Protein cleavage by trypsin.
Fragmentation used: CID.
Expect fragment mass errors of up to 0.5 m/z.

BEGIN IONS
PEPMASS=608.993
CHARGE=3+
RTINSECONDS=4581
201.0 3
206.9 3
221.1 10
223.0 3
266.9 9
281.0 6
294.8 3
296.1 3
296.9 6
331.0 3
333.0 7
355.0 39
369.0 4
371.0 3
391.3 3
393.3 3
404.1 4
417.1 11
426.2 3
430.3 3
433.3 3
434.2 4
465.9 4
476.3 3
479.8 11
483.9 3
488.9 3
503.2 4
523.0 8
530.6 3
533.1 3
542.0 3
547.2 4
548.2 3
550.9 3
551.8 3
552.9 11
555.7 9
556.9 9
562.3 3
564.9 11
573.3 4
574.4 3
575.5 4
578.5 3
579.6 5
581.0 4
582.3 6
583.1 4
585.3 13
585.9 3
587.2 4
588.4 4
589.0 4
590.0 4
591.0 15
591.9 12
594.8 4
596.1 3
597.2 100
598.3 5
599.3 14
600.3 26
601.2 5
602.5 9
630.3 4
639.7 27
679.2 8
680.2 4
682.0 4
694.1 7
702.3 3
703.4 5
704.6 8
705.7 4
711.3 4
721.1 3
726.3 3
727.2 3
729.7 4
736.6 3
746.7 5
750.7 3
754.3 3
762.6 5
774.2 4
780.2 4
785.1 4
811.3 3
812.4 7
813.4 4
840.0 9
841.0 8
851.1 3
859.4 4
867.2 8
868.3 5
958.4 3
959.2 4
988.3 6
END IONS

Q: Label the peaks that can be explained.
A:
  333.0 y(2)+ +WK
  404.1 y(3)+ +A
  679.2 y(6)+ +AGF
  780.2 y(7)+ +T
  704.6 y(15)++
  417.1 b(4)+
  859.4 b(10)+
  958.4 b(11)+ +V
  479.8 b(11)++
  840.0 b(18)++
  564.9 b(13)-H2O++
  600.3 b(14)-H2O++ or b(7)-H2O+
  680.2 y(6)+ isotope

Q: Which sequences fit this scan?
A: FGLVGSGIGAVSTAGFAWK (prob. 99%)

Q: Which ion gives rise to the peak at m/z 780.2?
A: m/z 780.2 is assigned as y(7)+, that is, the last 7 residues (TAGFAWK), charge 1+.

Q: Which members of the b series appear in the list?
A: b4, b10, b11 and b18.

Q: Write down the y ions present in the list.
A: y2, y3, y6, y7 and y15.

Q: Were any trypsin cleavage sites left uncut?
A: None.